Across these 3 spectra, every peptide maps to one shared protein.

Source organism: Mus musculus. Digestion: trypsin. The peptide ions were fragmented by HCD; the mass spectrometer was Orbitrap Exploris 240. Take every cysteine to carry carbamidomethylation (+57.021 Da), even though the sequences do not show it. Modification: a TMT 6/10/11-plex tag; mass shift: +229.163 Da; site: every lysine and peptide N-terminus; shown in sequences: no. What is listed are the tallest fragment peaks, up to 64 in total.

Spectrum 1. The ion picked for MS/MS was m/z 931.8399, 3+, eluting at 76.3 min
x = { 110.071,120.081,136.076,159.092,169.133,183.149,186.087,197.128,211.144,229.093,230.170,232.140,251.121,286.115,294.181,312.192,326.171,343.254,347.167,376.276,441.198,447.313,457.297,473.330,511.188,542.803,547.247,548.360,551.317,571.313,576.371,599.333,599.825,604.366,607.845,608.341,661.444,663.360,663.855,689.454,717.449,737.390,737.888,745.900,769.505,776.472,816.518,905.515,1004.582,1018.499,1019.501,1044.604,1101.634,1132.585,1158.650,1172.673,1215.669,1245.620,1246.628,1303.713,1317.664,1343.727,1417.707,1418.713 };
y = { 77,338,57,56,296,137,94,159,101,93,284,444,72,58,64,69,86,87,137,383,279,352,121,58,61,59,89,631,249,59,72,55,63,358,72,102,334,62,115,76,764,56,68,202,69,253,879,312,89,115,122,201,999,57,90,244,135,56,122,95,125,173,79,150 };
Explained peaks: 1101.634 [b8], 816.518 [b5], 717.449 [b4], 548.360 [y3], 376.276 [y1], 604.366 [b3], 447.313 [y2], 120.081 [F immonium], 661.444 [y4], 905.515 [y6], 169.133 [internal PV-28], 230.170 [tag ion], 441.198 [internal PVED], 776.472 [y5], 551.317 [y8^2+], 1172.673 [y9], 1044.604 [b7], 1343.727 [b11], 197.128 [internal PV], 1215.669 [b10], 457.297 [b2], 1303.713 [y10], 186.087 [internal GQ], 229.093 [internal NN], 1158.650 [b9], 1004.582 [y7], 343.254 [b1], 326.171 [internal PVE], 689.454 [a4], 576.371 [a3], 542.803 [y8-17^2+], 286.115 [internal NNG]
Proposed peptide: INFLVNNGGGQFMAPVEDITAK - 99%

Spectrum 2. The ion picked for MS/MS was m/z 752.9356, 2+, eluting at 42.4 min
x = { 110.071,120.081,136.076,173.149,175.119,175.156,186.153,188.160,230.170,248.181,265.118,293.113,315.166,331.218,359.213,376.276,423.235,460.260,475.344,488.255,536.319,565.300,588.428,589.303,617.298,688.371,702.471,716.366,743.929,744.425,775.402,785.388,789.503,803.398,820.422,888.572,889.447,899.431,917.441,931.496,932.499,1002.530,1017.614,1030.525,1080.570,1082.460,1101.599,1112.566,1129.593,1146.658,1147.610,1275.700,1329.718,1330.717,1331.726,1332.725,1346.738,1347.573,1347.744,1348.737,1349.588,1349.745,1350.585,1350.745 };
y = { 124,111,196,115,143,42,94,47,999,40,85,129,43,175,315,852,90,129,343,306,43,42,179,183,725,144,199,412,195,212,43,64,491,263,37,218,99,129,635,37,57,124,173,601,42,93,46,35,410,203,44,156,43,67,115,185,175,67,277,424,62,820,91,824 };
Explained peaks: 230.170 [tag ion], 376.276 [y1], 617.298 [b3], 917.441 [b6], 1030.525 [b7], 789.503 [y5], 716.366 [b4], 1129.593 [b8], 475.344 [y2], 359.213 [b1], 488.255 [b2], 803.398 [b5], 888.572 [y6], 744.425 [precursor-17^2+], 1146.658 [y8], 702.471 [y4], 743.929 [precursor-18^2+], 589.303 [a3], 588.428 [y3], 331.218 [a1], 1017.614 [y7], 688.371 [a4], 899.431 [b6-18], 460.260 [a2], 1002.530 [a7], 889.447 [a6], 785.388 [b5-18], 1101.599 [a8], 775.402 [a5], 315.166 [internal SNL], 1112.566 [b8-17]
Proposed peptide: EEEVSNLVK - 99%

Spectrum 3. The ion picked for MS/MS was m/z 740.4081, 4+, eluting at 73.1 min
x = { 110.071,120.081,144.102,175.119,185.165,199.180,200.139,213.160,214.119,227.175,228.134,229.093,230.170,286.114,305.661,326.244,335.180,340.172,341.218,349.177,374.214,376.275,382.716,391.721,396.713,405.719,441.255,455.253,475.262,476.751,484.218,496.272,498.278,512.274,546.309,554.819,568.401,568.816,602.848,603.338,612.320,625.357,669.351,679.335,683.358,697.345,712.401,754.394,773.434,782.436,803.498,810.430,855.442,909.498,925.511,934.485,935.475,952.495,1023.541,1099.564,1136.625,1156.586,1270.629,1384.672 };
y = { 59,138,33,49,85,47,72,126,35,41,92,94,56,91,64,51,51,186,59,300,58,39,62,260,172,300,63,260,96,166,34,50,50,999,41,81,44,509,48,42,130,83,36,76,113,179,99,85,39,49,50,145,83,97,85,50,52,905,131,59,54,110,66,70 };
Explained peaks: 512.274 [b8^2+], 952.495 [y10], 568.816 [b9^2+], 349.177 [b5^2+], 405.719 [b6^2+], 455.253 [b7^2+], 340.172 [b5-18^2+], 697.345 [b5], 396.713 [b6-18^2+], 476.751 [y10^2+], 810.430 [b6], 120.081 [F immonium], 1023.541 [b8], 612.320 [y6], 213.160 [internal IV], 683.358 [y7], 1156.586 [y12], 909.498 [b7], 475.262 [y5], 229.093 [internal NN], 228.134 [internal NI], 286.114 [internal NNG], 754.394 [y8], 185.165 [internal IV-28], 855.442 [y9], 625.357 [b10^2+], 679.335 [b5-18], 200.139 [internal NI-28], 1384.672 [y14], 1270.629 [y13], 305.661 [b4^2+], 341.218 [internal NII], 110.071 [H immonium], 1099.564 [y11], 374.214 [y4], 230.170 [tag ion], 1136.625 [b9], 935.475 [y10-17], 326.244 [internal IIV], 934.485 [y10-18], 496.272 [b2], 782.436 [a6], 175.119 [y1], 199.180 [internal II-28], 227.175 [internal II], 669.351 [a5], 214.119 [internal VN]
Proposed peptide: EHGGSIVNIIVLLNNGFPTAAHTGAAR - 99%

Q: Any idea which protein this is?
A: Peroxisomal trans-2-enoyl-CoA reductase (Pecr, Q99MZ7).

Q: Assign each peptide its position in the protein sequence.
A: EEEVSNLVK (84-92), INFLVNNGGGQFMAPVEDITAK (101-122), EHGGSIVNIIVLLNNGFPTAAHTGAAR (149-175).

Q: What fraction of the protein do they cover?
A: 58 of its 303 residues (19%).